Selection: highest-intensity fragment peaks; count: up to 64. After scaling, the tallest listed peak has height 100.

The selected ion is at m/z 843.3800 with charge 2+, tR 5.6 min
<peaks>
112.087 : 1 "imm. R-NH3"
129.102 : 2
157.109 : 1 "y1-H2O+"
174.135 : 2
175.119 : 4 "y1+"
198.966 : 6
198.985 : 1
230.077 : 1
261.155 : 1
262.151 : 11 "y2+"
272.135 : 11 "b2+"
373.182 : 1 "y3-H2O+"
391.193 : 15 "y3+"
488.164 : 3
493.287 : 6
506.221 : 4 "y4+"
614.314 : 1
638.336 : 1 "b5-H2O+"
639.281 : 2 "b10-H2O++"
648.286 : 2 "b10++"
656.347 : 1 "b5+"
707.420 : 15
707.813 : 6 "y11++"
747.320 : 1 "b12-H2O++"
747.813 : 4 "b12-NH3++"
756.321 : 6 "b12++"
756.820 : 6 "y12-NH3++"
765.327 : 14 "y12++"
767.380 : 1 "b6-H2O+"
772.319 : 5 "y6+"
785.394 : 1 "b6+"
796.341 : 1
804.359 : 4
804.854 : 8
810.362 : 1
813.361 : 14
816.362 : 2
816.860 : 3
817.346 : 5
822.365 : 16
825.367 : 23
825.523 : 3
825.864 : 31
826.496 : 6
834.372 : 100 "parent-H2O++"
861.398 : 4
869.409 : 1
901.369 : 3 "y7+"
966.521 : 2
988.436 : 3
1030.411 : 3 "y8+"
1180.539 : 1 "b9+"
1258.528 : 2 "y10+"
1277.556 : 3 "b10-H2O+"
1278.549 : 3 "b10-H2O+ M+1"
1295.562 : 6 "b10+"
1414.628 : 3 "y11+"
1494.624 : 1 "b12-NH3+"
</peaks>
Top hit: RDRVEEEHEDESR
Estimated confidence: very strong, 99%
Modified residues: none
Molecular formula: C65H104N24O29
Monoisotopic mass: 1684.7401 Da
Cleavages seen: 10 of 12
Protein's organism: Homo sapiens
Measured neutral mass: 1684.745 Da
Residues whose order the peaks leave open: V4-E5, H8-E9

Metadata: This one is from Homo sapiens. The sample: strain: HEK293; material: cells; extract: total proteome; method: SILAC labelling; fraction: 04. Peptides were generated by digestion with trypsin. Method used for fragmentation: HCD.